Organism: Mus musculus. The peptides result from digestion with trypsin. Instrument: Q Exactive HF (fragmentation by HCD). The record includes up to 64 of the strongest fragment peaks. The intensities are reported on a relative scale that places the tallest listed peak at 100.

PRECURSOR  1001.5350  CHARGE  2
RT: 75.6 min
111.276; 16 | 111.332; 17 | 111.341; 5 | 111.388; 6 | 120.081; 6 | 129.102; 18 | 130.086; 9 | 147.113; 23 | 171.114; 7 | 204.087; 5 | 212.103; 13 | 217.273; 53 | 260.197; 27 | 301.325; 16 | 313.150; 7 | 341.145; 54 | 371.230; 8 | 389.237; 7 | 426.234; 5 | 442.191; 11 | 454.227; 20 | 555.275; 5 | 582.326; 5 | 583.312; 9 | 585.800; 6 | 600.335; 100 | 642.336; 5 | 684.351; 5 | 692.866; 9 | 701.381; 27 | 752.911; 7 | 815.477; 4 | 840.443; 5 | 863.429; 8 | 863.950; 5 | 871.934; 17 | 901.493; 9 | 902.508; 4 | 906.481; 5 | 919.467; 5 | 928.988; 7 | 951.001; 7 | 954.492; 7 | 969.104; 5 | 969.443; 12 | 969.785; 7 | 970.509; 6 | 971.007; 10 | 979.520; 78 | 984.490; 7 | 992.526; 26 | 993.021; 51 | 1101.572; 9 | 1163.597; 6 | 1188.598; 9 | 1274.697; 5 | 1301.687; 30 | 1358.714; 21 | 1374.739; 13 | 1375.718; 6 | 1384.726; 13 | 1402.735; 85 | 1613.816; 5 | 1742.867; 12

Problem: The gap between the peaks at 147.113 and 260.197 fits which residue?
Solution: gap=113.084; residue=leucine or isoleucine (L/I); residue mass=113.084

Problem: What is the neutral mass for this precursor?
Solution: 2001.055 Da, calculated as (m/z − 1.00728) × 2.

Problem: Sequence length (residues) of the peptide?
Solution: The peptide has 18 residues.

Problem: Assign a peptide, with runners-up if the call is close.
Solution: TPLGERSVNFSLTPNEIK
Estimated confidence: 99%

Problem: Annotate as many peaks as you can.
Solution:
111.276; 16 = unknown | 111.332; 17 = unknown | 111.341; 5 = unknown | 111.388; 6 = unknown | 120.081; 6 = F immonium | 129.102; 18 = y1-H2O | 130.086; 9 = y1-NH3 | 147.113; 23 = y1 | 171.114; 7 = a2 | 204.087; 5 = unknown | 212.103; 13 = int PN | 217.273; 53 = unknown | 260.197; 27 = y2 | 301.325; 16 = unknown | 313.150; 7 = int TPN | 341.145; 54 = int PNE | 371.230; 8 = y3-H2O | 389.237; 7 = y3 | 426.234; 5 = int LTPN | 442.191; 11 = int TPNE | 454.227; 20 = int PNEI | 555.275; 5 = unknown | 582.326; 5 = y5-H2O | 583.312; 9 = y5-NH3 | 585.800; 6 = b11-H2O++ | 600.335; 100 = y5 | 642.336; 5 = b12-H2O++ | 684.351; 5 = y6-NH3 | 692.866; 9 = b13-H2O++ | 701.381; 27 = y6 | 752.911; 7 = y13++ | 815.477; 4 = unknown | 840.443; 5 = b8 | 863.429; 8 = b16-NH3++ | 863.950; 5 = unknown | 871.934; 17 = b16++ | 901.493; 9 = y8 | 902.508; 4 = unknown | 906.481; 5 = unknown | 919.467; 5 = b17-H2O++ | 928.988; 7 = unknown | 951.001; 7 = y17++ | 954.492; 7 = b9 | 969.104; 5 = unknown | 969.443; 12 = unknown | 969.785; 7 = unknown | 970.509; 6 = unknown | 971.007; 10 = unknown | 979.520; 78 = unknown | 984.490; 7 = unknown | 992.526; 26 = parent-H2O++ | 993.021; 51 = parent-NH3++ | 1101.572; 9 = b10 | 1163.597; 6 = unknown | 1188.598; 9 = b11 | 1274.697; 5 = unknown | 1301.687; 30 = b12 | 1358.714; 21 = unknown | 1374.739; 13 = a13 | 1375.718; 6 = unknown | 1384.726; 13 = b13-H2O | 1402.735; 85 = b13 | 1613.816; 5 = b15 | 1742.867; 12 = b16

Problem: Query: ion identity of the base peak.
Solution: The signal at m/z 600.335 is annotated y5: the last 5 residues (PNEIK), charge 1+.

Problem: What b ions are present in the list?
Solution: b8, b9, b10, b11, b12, b13, b15 and b16.

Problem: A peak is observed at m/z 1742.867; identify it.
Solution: m/z 1742.867, ion b16, the first 16 residues (TPLGERSVNFSLTPNE), charge 1+.